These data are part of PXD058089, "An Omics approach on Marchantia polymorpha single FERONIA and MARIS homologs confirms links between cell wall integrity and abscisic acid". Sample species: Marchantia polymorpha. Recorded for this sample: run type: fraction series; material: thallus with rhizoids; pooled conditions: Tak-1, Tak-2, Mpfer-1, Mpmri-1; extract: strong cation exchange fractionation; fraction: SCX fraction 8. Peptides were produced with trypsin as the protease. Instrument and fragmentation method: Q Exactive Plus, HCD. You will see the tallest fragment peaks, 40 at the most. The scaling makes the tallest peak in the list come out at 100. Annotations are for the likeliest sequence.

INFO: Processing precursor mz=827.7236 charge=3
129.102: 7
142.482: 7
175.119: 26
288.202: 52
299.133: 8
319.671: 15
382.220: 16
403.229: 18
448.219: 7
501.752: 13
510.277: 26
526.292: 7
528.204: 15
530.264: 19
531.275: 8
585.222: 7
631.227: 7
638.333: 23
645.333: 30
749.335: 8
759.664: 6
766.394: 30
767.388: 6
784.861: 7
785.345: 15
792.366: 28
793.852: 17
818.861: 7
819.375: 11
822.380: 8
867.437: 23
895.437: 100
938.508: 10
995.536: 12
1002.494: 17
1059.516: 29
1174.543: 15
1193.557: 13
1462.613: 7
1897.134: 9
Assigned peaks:
175.119 y1
288.202 y2
299.133 int(PSN)
319.671 b6++
382.220 b4
403.229 y3
448.219 b8++
501.752 y8++
510.277 b5
528.204 int(PSNND)
530.264 y9++
585.222 int(PSNNDG)
638.333 b6
645.333 y5
766.394 b7
784.861 y14-H2O++
785.345 y14-NH3++
792.366 y6
793.852 y14++
867.437 a8
895.437 b8
1002.494 y8
1059.516 y9
1174.543 y10
1193.557 b11
1462.613 b14-NH3
Top hit: RGPAQQQEPSNNDGPLM(ox)NQDIR [high, 99%]
Precursor error: +1.1 ppm; Backbone bonds with an ion: 14 of 21; Protein match: Translation initiation factor IF-3 (AXG93_3857s1270, A0A176W3B0); Position in protein: 97-118; Organism: Marchantia polymorpha